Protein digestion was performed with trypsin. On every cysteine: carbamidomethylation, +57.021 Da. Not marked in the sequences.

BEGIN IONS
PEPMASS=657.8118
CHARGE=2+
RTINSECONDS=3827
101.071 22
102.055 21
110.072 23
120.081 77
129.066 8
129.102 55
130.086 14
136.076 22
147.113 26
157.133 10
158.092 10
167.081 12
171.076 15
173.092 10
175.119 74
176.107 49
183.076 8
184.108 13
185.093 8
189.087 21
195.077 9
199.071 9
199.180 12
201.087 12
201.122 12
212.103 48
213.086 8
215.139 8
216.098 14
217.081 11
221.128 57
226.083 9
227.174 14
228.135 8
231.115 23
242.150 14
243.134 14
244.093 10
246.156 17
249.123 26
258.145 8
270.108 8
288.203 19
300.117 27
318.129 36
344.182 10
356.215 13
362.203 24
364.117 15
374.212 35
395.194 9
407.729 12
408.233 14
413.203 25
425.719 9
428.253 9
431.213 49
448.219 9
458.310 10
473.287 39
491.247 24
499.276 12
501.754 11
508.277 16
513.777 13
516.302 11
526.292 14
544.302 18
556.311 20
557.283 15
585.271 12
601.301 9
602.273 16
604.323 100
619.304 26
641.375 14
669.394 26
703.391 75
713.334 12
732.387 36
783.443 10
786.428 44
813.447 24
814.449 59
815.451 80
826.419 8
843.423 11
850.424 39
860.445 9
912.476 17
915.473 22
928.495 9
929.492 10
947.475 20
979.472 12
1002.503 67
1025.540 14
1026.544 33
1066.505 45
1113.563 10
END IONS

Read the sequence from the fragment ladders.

Precursor: m/z 657.8118; charge: 2+; neutral mass: 1313.609 Da.

y ladder, read from the C-terminal end, beginning with water plus a proton (19.018):
y1 175.119: +156.101 = R
y2 246.156: +71.037 = A
y3 374.212: +128.056 = Q
y4 473.287: +99.075 = V
y5 604.323: +131.036 = M
y6 703.391: +99.068 = V
y7 850.424: +147.033 = M(+15.99)
y8 979.472: +129.048 = E
y9 1066.505: +87.033 = S
Remaining mass between the last y ion and MH+: 248.11 = a gap that may be F + T (this step gives no order)

Partial sequence: <gap 248.11>SEM(+15.99)VMVQAR.

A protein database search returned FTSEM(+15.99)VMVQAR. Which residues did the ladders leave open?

FT weighs 248.116, for the gap of 248.11.
Its calculated mass is 1313.611 Da, and the precursor gives 1313.609.

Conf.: near certain, 99%
Assigned peaks: imm(Q) = 101.071, imm(E) = 102.055, imm(F) = 120.081, y1-NH3 = 158.092, y1 = 175.119, a2 = 221.128, b2-H2O = 231.115, y2 = 246.156, b2 = 249.123, internal TSE-H2O = 300.117, internal TSE = 318.129, internal SEM(+15.99) = 364.117, y3 = 374.212, y7++ = 425.719, y4 = 473.287, y5 = 604.323, y6 = 703.391, y7-CH4SO = 786.428, y7 = 850.424, y8-CH4SO = 915.473, y8 = 979.472, y9-CH4SO = 1002.503, y9 = 1066.505
Likely co-fragmented peptide: GAIKDALNENSQLQESQK/3 at m/z 658.34, with b2 = 129.066, y1 = 147.113, b3 = 242.150, y3 = 362.203, y4 = 491.247, b6 = 556.311, y5 = 619.304, b7 = 669.394, y6 = 732.387, y7 = 860.445, b9 = 912.476, y8 = 947.475